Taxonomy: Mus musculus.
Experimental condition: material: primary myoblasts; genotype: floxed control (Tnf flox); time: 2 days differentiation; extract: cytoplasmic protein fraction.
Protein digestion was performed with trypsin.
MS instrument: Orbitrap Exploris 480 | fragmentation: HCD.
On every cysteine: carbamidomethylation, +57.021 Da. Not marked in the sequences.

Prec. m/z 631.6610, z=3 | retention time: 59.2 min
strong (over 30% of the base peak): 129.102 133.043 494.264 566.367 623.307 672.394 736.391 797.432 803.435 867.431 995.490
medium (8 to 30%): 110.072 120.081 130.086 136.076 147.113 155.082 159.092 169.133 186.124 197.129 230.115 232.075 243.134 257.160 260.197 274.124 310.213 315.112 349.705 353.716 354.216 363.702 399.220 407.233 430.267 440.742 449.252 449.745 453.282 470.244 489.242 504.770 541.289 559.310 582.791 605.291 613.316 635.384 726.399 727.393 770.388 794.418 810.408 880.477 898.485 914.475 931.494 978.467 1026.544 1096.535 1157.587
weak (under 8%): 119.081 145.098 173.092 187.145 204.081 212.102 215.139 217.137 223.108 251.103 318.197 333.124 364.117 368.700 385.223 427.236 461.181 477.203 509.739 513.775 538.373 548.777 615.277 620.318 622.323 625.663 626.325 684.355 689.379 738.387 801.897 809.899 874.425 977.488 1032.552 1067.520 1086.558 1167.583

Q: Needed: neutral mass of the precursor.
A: First m/z − 1.00728, then × 3: 1891.961 Da.

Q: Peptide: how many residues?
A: 17 residues in total.

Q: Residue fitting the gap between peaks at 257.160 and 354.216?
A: gap=97.056; residue=proline (P); residue mass=97.053

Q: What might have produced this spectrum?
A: AGKPVICATQMLESM(ox)IK
Reliability: 0.99

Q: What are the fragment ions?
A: 147.113 = y1 | 260.197 = y2 | 407.233 = y3 | 494.264 = y4 | 623.307 = y5 | 736.391 = y6 | 368.700 = y6^2+ | 867.431 = y7 | 995.490 = y8 | 1096.535 = y9 | 548.777 = y9^2+ | 1167.583 = y10 | 770.388 = y13^2+ | 257.160 = b3 | 354.216 = b4 | 453.282 = b5 | 566.367 = b6 | 726.399 = b7 | 363.702 = b7^2+ | 797.432 = b8 | 399.220 = b8^2+ | 898.485 = b9 | 449.745 = b9^2+ | 1026.544 = b10 | 513.775 = b10^2+ | 1157.587 = b11 | 129.102 = y1-18 | 130.086 = y1-17 | 430.267 = y4-64 | 559.310 = y5-64 | 605.291 = y5-18 | 672.394 = y6-64 | 803.435 = y7-64 | 931.494 = y8-64 | 977.488 = y8-18 | 978.467 = y8-17 | 489.242 = y8-18^2+ | 738.387 = y13-64^2+ | 809.899 = y14-18^2+ | 120.081 = b3-18^2+ | 880.477 = b9-18 | 440.742 = b9-18^2+ | 504.770 = b10-18^2+ | 538.373 = a6 | 625.663 = prec-18^3+ | 145.098 = int(AT-28) | 155.082 = int(AT-18) | 169.133 = int(PV-28) | 173.092 = int(AT) | 186.124 = int(GK) | 197.129 = int(PV) | 204.081 = int(CA-28) | 212.102 = int(TQ-18) | 215.139 = int(LE-28) | 230.115 = int(TQ) | 232.075 = int(CA) | 243.134 = int(LE) | 274.124 = int(IC) | 310.213 = int(PVI) | 315.112 = int(CAT-18) | 333.124 = int(CAT) | 364.117 = int(ESM(ox)) | 461.181 = int(CATQ) | 470.244 = int(PVIC) | 477.203 = int(LESM(ox)) | 133.043 = immonium C(cam) | 810.408 = y14-18^2+ isotope

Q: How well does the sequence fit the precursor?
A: The theoretical m/z is 631.6596, which gives an error of +2.2 ppm.

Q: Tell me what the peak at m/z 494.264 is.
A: You are looking at y4 at m/z 494.264, which corresponds to the last 4 residues (SMIK), charge 1+.

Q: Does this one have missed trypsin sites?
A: No missed cleavages.